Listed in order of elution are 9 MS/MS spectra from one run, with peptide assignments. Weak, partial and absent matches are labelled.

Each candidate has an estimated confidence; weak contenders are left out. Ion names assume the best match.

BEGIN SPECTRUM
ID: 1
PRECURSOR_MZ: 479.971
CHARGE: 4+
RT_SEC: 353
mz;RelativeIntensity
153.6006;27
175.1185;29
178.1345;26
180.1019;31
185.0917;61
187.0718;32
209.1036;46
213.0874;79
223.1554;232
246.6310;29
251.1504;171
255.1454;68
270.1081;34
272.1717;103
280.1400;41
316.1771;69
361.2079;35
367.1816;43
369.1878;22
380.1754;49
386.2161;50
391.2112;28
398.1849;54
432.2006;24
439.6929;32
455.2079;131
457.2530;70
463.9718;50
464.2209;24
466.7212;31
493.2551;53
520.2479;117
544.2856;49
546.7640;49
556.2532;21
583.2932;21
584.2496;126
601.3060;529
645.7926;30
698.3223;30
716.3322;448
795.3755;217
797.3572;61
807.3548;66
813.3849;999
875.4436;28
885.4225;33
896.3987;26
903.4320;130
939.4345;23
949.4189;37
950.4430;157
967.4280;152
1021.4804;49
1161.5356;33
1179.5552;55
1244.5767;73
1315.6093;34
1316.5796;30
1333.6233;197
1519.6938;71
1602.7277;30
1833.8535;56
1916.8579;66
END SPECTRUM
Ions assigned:
175.1185  y1
272.1717  y2
386.2161  y3
457.2530  y4
544.2856  y5
601.3060  y6
716.3322  y7
813.3849  y8
950.4430  y9
1021.4804  y10
546.7640  y11 2+
1179.5552  y12
1333.6233  y14
1519.6938  y16
556.2532  y17 3+
251.1504  b2
398.1849  b3
455.2079  b4
584.2496  b5
896.3987  b9
967.4280  b10
1316.5796  b13
255.1454  y2-NH3
369.1878  y3-NH3
583.2932  y6-H2O
698.3223  y7-H2O
795.3755  y8-H2O
466.7212  y9-H2O 2+
1161.5356  y12-H2O
1244.5767  y13-H2O
1315.6093  y14-H2O
1602.7277  y17-CH4SO
380.1754  b3-H2O
391.2112  b4-CH4SO
520.2479  b5-CH4SO
807.3548  b8-H2O
439.6929  b9-H2O 2+
903.4320  b10-CH4SO
949.4189  b10-H2O
223.1554  a2
939.4345  a10
463.9718  prec-CH4SO 4+
1916.8579  prec
185.0917  int PD-CO
187.0718  int GE
209.1036  int AH
213.0874  int PD
270.1081  int PDG
280.1400  int AAH
464.2209  prec-CH4SO 4+ iso1
Sequence: HIM[Oxidation]GEAT[Dehydrated]SAAHPDGSANPR, probability 0.60; HIM[Oxidation]GEATS[Dehydrated]AAHPDGSANPR, probability 0.30
The peaks do not settle the modification site.
Species: Sordaria macrospora

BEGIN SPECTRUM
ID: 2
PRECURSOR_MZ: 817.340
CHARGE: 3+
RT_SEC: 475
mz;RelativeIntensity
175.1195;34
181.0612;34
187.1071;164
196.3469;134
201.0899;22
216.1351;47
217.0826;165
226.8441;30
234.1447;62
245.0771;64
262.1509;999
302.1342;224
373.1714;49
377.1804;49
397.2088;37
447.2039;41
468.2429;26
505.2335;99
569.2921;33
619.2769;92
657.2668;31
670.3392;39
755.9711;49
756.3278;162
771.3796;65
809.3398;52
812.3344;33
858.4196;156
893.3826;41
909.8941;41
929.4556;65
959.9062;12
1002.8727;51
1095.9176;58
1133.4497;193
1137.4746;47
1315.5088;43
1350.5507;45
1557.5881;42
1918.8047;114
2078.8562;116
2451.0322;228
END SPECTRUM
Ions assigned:
175.1195  y1
262.1509  y2
377.1804  y3
505.2335  y5
619.2769  y6
756.3278  y7
893.3826  y8
447.2039  y8 2+
187.1071  b2
302.1342  b3
373.1714  b4
1557.5881  b14
Sequence: SVDAC[Carbamidomethyl]TEAHEVDNEHHNGAN[Deamidated]SR, probability 0.90
Intensity explained: 49%; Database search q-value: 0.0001; Species: Sordaria macrospora

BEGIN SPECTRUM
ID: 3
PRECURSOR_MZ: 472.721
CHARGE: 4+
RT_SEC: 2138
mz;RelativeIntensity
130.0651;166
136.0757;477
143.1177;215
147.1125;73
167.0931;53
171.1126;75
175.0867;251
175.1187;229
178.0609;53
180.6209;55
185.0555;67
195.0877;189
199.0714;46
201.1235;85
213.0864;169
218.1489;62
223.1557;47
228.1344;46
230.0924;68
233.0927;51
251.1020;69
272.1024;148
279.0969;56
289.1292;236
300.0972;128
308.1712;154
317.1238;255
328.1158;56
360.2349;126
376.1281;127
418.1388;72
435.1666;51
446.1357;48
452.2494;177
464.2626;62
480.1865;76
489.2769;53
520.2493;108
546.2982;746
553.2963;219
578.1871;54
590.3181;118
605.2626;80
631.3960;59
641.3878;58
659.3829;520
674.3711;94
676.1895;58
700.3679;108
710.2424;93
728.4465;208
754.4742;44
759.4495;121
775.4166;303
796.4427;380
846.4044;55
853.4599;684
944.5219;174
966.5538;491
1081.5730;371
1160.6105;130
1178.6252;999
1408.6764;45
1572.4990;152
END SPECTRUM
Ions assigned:
175.1187  y1
360.2349  y3
180.6209  y3 2+
489.2769  y4
546.2982  y5
659.3829  y6
796.4427  y7
853.4599  y8
966.5538  y9
1081.5730  y10
1178.6252  y11
1408.6764  y13
317.1238  b2
480.1865  b3
710.2424  b5
1160.6105  y11-H2O
300.0972  b2-NH3
578.1871  b4-NH3
289.1292  a2
143.1177  int IG-CO
167.0931  int GH-CO
171.1126  int IG
195.0877  int GH
213.0864  int DP
251.1020  int YD-CO
279.0969  int YD
308.1712  int IGH
328.1158  int DDP
520.2493  int PDIGH
136.0757  immonium Y
Sequence: NW[Oxidation]YDDPDIGHIGEGKR, probability 0.75; other, probability 0.25

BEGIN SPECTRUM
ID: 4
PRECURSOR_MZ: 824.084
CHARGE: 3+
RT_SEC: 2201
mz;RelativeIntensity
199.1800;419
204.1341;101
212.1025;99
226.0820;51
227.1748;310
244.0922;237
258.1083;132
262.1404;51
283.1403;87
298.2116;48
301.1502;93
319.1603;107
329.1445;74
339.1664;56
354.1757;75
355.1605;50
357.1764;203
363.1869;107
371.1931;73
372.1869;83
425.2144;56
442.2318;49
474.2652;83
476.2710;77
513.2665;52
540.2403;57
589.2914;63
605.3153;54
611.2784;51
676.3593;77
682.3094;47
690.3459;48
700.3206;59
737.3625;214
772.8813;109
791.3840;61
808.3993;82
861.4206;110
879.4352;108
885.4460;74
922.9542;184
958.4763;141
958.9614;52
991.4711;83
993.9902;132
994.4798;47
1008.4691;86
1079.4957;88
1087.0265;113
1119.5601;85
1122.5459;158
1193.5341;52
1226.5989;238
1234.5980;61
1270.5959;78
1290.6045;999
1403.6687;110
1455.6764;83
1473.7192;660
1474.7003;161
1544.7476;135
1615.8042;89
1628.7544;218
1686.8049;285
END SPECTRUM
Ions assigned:
204.1341  y2
474.2652  y5
589.2914  y6
690.3459  y7
791.3840  y8
991.4711  y10
1119.5601  y11
1234.5980  y12
1473.7192  y15
737.3625  y15 2+
1544.7476  y16
772.8813  y16 2+
1615.8042  y17
808.3993  y17 2+
1686.8049  y18
879.4352  y19 2+
922.9542  y20 2+
958.4763  y21 2+
993.9902  y22 2+
1087.0265  y24 2+
1122.5459  y25 2+
227.1748  b2
298.2116  b3
301.1502  y3-NH3
199.1800  a2
258.1083  int AGE
329.1445  int AGEA
355.1605  int PAAD
371.1931  int LAGE
Sequence: LLAGEAASAAAAPAADKEATTN[Deamidated]GVNGK, probability 0.65; LLAGEAASAAAAPAADKEATTNGVN[Deamidated]GK, probability 0.30
The peaks do not settle the modification site.
Species: Sordaria macrospora

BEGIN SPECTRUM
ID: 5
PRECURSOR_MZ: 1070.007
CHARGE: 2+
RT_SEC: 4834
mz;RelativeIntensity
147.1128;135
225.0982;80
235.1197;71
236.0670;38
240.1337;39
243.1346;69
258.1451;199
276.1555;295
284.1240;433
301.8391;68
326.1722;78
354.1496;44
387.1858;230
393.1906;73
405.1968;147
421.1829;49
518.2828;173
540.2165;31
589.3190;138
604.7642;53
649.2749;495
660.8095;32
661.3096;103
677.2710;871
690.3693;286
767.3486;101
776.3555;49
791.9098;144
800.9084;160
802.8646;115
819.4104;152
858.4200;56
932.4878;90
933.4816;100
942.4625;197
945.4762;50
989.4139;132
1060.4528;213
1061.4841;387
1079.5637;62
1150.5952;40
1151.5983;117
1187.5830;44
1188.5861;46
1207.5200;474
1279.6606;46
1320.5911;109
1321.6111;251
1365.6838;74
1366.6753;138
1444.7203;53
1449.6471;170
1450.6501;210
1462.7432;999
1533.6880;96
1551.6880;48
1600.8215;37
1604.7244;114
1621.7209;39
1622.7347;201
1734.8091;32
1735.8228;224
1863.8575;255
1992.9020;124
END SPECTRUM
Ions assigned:
147.1128  y1
276.1555  y2
405.1968  y3
518.2828  y4
589.3190  y5
690.3693  y6
819.4104  y7
932.4878  y8
1079.5637  y9
1150.5952  y10
1365.6838  y12
1462.7432  y13
354.1496  b3
540.2165  b5
677.2710  b6
989.4139  b9
1060.4528  b10
1207.5200  b11
1320.5911  b12
660.8095  b12 2+
1449.6471  b13
1621.7209  b15
1734.8091  b16
1863.8575  b17
1992.9020  b18
258.1451  y2-H2O
387.1858  y3-H2O
1444.7203  y13-H2O
802.8646  b15-NH3 2+
649.2749  a6
1061.4841  prec-NH3 2+
235.1197  int HP
243.1346  int LE
284.1240  int PAD
421.1829  int PADH
1450.6501  b13 iso1
Sequence: C[Pyro-carbamidomethyl]LPADHPSQAFLETALEEK, probability 0.70; other, probability 0.30

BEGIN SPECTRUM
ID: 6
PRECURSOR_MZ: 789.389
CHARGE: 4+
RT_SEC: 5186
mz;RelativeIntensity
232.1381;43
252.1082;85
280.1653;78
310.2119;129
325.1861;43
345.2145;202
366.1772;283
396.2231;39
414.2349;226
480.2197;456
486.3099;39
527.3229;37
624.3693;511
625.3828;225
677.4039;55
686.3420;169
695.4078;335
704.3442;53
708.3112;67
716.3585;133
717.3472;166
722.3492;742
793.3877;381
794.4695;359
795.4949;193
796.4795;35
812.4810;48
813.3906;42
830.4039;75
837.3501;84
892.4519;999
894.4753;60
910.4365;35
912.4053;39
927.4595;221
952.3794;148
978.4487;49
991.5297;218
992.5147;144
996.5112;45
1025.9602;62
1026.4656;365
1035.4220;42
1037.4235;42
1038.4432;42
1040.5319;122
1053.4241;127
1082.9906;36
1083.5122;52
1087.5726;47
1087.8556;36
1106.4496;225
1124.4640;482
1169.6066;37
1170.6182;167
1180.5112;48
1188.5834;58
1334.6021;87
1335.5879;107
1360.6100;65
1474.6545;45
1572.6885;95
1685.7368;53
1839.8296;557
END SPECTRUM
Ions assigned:
345.2145  y3
722.3492  y6
793.3877  y7
892.4519  y8
991.5297  y9
366.1772  b3
480.2197  b4
708.3112  b6
837.3501  b7
952.3794  b8
1053.4241  b9
1124.4640  b10
1334.6021  b12
1839.8296  b16
1025.9602  b18 2+
414.2349  y4-H3PO4
527.3229  y5-H3PO4
624.3693  y6-H3PO4
704.3442  y6-H2O
695.4078  y7-H3PO4
794.4695  y8-H3PO4
1087.5726  y10-NH3
1035.4220  b9-H2O
1106.4496  b10-H2O
252.1082  int HN
325.1861  int PNL
486.3099  int PIKF
716.3585  int PIKFDD
Sequence: DLHNPMEDTAPIKFDDPNLVVAPLS[Phospho]PTK, probability 0.98
Intensity explained: 68%; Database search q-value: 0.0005; Species: Sordaria macrospora

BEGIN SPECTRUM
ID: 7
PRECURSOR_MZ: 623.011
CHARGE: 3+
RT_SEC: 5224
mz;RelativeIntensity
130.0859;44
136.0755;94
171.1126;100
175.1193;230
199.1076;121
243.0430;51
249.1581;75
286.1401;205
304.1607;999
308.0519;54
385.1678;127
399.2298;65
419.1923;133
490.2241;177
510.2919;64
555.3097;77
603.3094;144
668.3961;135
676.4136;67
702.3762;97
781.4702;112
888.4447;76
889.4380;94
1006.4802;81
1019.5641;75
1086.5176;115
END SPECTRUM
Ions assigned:
175.1193  y1
304.1607  y2
419.1923  y3
490.2241  y4
603.3094  y5
702.3762  y6
888.4447  y8
171.1126  b2
555.3097  b6
668.3961  b7
781.4702  b8
199.1076  int PT
286.1401  int DGI
385.1678  int PTGE
Sequence: IGVDGILIPTGEVLAN[Deamidated]ER, probability 0.99
Intensity explained: 76%; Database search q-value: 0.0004; Species: Sordaria macrospora

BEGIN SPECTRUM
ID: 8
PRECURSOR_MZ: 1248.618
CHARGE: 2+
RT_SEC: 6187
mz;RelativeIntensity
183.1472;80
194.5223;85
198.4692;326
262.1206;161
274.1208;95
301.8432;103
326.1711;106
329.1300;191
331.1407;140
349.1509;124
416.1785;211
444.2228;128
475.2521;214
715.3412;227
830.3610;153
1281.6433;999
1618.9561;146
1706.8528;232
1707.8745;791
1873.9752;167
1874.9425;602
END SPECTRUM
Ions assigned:
416.1785  y4
715.3412  y6
830.3610  y7
1281.6433  y11
1706.8528  y15
1874.9425  y17
262.1206  b2
349.1509  b3
331.1407  b3-H2O
444.2228  b4-H2O
274.1208  int LC[Carbamidomethyl]
329.1300  int C[Carbamidomethyl]PA
Sequence: FNSLC[Carbamidomethyl]PAPLNTPLLQDWLGD[Dehydrated]DK, probability 0.20; FNSLC[Carbamidomethyl]PAPLNTPLLQDWLGDD[Dehydrated]K, probability 0.20; other, probability 0.60
The peaks do not settle the modification site.

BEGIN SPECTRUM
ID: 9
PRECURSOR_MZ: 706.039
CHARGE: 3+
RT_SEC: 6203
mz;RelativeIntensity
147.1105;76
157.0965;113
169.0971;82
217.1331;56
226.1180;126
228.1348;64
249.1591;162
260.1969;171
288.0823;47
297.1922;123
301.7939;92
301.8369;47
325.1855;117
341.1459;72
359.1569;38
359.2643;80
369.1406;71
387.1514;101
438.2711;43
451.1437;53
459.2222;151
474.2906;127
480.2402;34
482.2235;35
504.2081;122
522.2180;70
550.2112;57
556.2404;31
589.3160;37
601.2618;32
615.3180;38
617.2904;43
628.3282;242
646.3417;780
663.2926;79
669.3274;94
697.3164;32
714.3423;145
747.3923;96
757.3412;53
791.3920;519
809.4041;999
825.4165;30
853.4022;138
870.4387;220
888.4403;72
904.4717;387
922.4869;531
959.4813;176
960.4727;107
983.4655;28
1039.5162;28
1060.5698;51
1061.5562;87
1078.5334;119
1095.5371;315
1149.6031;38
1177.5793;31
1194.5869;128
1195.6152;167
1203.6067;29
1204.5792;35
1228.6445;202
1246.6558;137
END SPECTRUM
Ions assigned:
147.1105  y1
260.1969  y2
359.2643  y3
474.2906  y4
589.3160  y5
646.3417  y6
809.4041  y7
922.4869  y8
1149.6031  y11
1246.6558  y12
157.0965  b2
757.3412  b7
870.4387  b8
1095.5371  b11
628.3282  y6-H2O
791.3920  y7-H2O
904.4717  y8-H2O
1060.5698  y10-H2O
1061.5562  y10-NH3
1228.6445  y12-H2O
615.3180  y12-NH3 2+
853.4022  b8-NH3
1078.5334  b11-NH3
1177.5793  b12-NH3
169.0971  int PA
226.1180  int PAG
228.1348  int LN
288.0823  int GDD
325.1855  int NLP
387.1514  int GDDV
438.2711  int LNLP
451.1437  int YGDD
Sequence: GVFD[Dehydrated]ELNLPAGVLYGDDVLK, probability 0.75; GVFDE[Dehydrated]LNLPAGVLYGDDVLK, probability 0.10; other, probability 0.15
The peaks do not settle the modification site.
Species: Sordaria macrospora

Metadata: The sample was obtained from Sordaria macrospora. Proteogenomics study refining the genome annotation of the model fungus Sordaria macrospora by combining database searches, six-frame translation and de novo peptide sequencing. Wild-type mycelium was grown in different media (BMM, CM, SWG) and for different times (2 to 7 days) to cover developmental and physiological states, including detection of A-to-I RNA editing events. The sample: strain: R19027 (wild type); genotype: wild type; genome: PRJNA391581; material: mycelium; time: 7 days; medium: BMM liquid medium; method: trypsin digestion, pH 8. For digestion, trypsin was used.